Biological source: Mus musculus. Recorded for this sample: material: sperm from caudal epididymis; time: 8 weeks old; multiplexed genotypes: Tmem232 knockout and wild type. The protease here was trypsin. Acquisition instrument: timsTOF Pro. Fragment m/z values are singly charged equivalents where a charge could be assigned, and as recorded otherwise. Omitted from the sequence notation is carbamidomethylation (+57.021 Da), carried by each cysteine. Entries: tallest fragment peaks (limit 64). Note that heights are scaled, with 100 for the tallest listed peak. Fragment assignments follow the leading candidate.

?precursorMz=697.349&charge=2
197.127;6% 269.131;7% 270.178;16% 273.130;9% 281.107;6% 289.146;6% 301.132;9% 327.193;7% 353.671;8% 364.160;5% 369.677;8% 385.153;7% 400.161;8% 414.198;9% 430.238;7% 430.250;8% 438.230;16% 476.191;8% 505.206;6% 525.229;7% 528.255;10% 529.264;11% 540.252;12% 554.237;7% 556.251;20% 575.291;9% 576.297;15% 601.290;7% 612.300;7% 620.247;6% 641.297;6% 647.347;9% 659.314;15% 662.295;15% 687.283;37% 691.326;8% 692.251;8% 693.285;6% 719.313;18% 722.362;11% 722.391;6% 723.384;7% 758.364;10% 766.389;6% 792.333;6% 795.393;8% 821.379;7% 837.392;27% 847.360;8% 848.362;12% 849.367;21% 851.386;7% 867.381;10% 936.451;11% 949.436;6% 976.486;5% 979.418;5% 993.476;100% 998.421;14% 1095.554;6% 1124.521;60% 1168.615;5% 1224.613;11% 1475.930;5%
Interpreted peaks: 438.230 y3 | 575.291 y4 | 722.362 y5 | 837.392 y6 | 936.451 y7 | 993.476 y8 | 1124.521 y9 | 612.300 y10(2+) | 270.178 b3 | 400.161 internal DFH
ID: GIVMGVDFHYQK
Est. probability: 0.99
Monoisotopic mass: 1392.6860 Da | Bonds covered: 8 of 11 | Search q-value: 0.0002 | Protein's organism: Mus musculus | Observed mass: 1392.683 Da